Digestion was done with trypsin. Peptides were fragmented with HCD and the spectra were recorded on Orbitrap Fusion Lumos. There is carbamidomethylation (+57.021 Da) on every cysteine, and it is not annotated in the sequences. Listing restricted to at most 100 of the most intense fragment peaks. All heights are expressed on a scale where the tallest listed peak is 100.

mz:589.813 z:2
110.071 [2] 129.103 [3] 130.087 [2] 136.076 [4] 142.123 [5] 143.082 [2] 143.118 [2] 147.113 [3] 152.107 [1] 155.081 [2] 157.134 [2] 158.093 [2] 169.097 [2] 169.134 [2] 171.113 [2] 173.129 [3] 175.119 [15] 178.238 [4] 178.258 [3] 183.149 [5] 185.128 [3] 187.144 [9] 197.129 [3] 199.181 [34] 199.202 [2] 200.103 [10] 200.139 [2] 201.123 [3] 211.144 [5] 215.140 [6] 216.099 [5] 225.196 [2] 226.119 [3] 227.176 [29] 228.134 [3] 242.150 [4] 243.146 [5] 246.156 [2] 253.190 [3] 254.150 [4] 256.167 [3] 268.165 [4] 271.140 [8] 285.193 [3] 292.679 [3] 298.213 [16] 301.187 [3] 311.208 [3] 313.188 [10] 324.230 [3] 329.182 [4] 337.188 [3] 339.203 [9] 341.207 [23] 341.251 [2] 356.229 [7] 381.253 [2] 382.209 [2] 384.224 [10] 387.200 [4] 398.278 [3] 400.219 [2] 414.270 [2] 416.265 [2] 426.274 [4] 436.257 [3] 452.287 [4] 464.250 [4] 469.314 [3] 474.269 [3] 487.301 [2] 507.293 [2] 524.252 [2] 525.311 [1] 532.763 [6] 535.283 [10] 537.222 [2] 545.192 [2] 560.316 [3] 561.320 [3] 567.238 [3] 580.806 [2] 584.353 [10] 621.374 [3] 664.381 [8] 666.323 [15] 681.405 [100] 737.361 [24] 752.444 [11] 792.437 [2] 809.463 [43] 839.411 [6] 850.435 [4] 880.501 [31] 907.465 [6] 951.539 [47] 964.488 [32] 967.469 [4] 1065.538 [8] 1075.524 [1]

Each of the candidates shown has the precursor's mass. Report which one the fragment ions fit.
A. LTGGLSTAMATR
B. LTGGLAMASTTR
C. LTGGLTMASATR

B (LTGGLAMASTTR). b and y ions matched to peaks: 8 for A, 10 for B and 8 for C.

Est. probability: 0.99
Assignments: y10 964.49; y7 737.36; y6 666.32; y1 175.12; y5 535.28; a2 187.14; y11 1065.54; b2 215.14; y9 907.47; b4 329.18; y4 464.25; b3-H2O 254.15; b2-H2O 197.13; a4 301.19; precursor-H2O 2+ 580.81; y1-NH3 158.09
Another precursor seems to contribute: LLAAGAPPAAVAR/2 at m/z 589.36, with b2 227.18; y2 246.16; b3 298.21; y4 416.27; b5 426.27; y5 487.30; y6 584.35; y7 681.41; y8 752.44; y9 809.46; y10 880.50; y11 951.54